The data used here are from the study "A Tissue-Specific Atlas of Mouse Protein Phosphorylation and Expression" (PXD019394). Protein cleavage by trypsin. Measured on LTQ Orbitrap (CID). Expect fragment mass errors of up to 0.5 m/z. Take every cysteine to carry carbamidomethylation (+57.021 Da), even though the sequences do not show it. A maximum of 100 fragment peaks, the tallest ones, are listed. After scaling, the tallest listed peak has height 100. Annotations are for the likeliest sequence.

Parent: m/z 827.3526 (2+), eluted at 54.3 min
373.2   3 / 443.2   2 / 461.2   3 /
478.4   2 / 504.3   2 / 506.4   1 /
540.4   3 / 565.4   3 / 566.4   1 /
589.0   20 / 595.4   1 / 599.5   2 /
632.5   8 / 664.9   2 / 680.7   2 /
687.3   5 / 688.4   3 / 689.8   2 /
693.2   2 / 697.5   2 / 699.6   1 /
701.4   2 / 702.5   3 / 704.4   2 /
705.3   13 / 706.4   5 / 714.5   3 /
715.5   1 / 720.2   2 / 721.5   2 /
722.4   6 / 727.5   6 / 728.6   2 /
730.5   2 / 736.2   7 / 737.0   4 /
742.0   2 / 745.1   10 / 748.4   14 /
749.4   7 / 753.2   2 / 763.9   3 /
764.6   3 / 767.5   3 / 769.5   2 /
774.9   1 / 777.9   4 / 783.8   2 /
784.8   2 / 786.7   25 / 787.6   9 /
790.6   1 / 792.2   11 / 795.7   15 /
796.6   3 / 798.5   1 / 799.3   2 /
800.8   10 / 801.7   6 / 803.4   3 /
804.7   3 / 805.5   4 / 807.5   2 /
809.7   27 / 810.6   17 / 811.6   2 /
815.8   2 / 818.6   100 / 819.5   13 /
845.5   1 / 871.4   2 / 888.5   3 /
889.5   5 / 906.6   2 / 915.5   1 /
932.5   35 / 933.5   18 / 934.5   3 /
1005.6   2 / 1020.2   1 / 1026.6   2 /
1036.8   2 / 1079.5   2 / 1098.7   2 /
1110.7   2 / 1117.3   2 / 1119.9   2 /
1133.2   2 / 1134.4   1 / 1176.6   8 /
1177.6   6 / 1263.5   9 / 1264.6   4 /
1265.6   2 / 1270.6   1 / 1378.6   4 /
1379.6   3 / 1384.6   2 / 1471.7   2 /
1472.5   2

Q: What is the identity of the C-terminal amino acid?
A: F = phenylalanine.

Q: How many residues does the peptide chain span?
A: 15 residues long.

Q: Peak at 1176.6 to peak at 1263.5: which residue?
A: Difference 86.9, in line with serine (S) (residue mass 87.0).

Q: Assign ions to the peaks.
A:
y5 504.3
y7 748.4
y9 932.5
y10²⁺ 540.4
y11 1176.6
y11²⁺ 589.0
y12 1263.5
y12²⁺ 632.5
y13 1378.6
b6 722.4
b14²⁺ 745.1
b3-H2O 373.2
b4-NH3 461.2
b6-H2O 704.4
b6-NH3 705.3
b8-H2O 888.5
b8-NH3 889.5
p-H2O²⁺ 818.6
b6-NH3+i 706.4
y7+i 749.4
y9+i 933.5
y11+i 1177.6
y12+i 1264.6
y13+i 1379.6

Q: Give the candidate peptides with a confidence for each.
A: QFDSPM(+15.99)PSPFHGGSF 99%

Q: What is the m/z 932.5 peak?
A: Peak m/z 932.5 -> y9: the last 9 residues (PSPFHGGSF), charge 1+.

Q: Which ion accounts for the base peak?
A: m/z 818.6 represents p-H2O²⁺, namely the whole peptide after loss of water.

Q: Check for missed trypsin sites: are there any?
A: Zero.